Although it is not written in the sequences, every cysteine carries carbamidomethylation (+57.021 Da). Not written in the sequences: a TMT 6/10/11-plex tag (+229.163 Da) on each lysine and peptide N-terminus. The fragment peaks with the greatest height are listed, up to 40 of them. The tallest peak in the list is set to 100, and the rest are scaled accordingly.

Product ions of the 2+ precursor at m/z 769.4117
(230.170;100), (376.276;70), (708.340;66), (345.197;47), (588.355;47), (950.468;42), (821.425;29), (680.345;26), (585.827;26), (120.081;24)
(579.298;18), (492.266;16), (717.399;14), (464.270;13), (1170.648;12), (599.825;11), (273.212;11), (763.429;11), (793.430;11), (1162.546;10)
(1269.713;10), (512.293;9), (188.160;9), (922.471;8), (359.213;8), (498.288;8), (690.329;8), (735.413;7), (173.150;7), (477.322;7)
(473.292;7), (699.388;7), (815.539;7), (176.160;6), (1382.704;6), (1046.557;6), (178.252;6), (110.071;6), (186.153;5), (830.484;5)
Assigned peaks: 230.170 intact tag, 376.276 y1, 708.340 b4, 345.197 b1, 588.355 y3, 950.468 b6, 821.425 b5, 680.345 a4, 120.081 immonium F, 579.298 b3, 492.266 b2, 717.399 y4, 464.270 a2, 793.430 a5, 1162.546 b8, 922.471 a6, 690.329 b4-H2O, 473.292 y2-H2O, 699.388 y4-H2O, 1046.557 y7, 830.484 y5
Match: DFSELEPDK [99%]
Modified residues: only the fixed ones
Molecular formula: C63[13C]8H110N12[15N]2O23
Calculated monoisotopic mass: 1536.8077 Da
Error: +0.7 ppm
Matched intensity: 77%
Backbone bonds with an ion: 7 of 8
Protein match: Glycogen phosphorylase, liver form (PYGL, P06737)
Order taken from the database: P7-D8

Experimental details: Species sampled: Homo sapiens. Sample conditions: material: secretome (cell culture supernatant). Protease: trypsin. Instrument for these spectra: Q Exactive.